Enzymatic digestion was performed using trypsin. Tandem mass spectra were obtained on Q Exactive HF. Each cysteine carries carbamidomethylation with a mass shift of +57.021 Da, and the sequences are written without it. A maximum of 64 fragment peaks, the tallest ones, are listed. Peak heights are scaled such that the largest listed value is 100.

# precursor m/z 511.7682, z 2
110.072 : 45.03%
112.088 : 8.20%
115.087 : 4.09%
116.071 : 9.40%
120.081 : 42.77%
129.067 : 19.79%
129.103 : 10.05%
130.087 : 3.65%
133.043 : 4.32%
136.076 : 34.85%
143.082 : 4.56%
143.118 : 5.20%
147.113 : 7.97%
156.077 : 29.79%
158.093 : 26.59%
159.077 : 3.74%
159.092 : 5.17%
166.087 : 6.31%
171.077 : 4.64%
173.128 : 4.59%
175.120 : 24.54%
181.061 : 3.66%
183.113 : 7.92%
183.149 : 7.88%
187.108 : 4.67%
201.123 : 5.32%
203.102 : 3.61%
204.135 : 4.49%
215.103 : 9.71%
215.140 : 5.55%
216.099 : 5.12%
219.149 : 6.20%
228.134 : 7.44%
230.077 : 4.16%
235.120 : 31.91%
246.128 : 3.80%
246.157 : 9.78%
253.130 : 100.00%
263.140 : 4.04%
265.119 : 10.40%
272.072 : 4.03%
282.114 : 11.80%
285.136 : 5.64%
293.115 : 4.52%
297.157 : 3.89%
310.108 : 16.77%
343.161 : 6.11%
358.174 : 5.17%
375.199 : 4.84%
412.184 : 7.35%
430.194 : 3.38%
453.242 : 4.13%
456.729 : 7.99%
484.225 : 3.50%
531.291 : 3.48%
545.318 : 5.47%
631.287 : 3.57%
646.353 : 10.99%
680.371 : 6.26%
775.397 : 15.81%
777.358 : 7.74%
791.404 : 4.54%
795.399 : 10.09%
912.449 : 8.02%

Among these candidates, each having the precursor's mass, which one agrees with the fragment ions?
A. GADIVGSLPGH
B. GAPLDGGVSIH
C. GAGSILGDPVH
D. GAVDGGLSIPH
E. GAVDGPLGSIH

Final answer: D, GAVDGGLSIPH.

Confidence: 99%
Ions assigned:
253.130,y2
110.072,imm. H
235.120,y2-18
156.077,y1
129.067,b2
795.399,y8
228.134,b3
680.371,y7
343.161,b4
230.077,int(DGG)
453.242,y4